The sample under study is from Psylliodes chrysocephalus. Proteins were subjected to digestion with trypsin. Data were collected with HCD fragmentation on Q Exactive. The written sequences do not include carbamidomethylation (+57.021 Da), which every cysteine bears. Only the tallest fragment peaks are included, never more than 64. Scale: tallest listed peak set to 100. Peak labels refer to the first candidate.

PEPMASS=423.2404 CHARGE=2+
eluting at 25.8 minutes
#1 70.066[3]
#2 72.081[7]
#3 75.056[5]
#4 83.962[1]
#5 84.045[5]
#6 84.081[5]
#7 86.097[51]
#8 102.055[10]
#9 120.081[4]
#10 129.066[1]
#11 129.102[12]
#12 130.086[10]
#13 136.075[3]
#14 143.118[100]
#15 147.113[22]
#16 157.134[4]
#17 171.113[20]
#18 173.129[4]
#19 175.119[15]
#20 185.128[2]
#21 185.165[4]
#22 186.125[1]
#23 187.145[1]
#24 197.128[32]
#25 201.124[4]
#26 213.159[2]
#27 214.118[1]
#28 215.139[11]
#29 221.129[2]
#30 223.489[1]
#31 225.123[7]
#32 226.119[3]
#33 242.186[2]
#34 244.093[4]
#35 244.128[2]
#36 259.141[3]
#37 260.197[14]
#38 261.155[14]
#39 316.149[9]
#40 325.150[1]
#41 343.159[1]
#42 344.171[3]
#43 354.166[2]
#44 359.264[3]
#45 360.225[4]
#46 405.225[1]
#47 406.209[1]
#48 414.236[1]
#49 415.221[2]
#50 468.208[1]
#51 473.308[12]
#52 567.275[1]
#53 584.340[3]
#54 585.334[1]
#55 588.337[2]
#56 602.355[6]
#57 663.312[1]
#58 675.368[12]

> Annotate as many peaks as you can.
147.113 (y1); 261.155 (y2); 360.225 (y3); 473.308 (y4); 588.337 (y5); 675.368 (y6); 171.113 (b2); 129.102 (y1-H2O); 130.086 (y1-NH3); 244.128 (y2-NH3); 143.118 (a2); 414.236 (prec-H2O++); 173.129 (IS-CO internal); 185.165 (LV-CO internal); 186.125 (VN-CO internal); 201.124 (IS internal); 213.159 (LV internal); 214.118 (VN internal); 316.149 (ISD internal); 415.221 (SDLV internal); 72.081 (imm V); 84.081 (imm K-NH3); 86.097 (imm L/I)

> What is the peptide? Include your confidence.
{"GISDLVNK": "secure"}

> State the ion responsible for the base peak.
The ion observed at m/z 143.118 is a2. It represents the first 2 residues (GI), charge 1+, minus CO.

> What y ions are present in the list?
y1, y2, y3, y4, y5 and y6.

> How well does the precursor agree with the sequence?
Compared with the calculated m/z (423.2400), the error amounts to +1.0 ppm.

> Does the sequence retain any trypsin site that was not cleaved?
None were missed.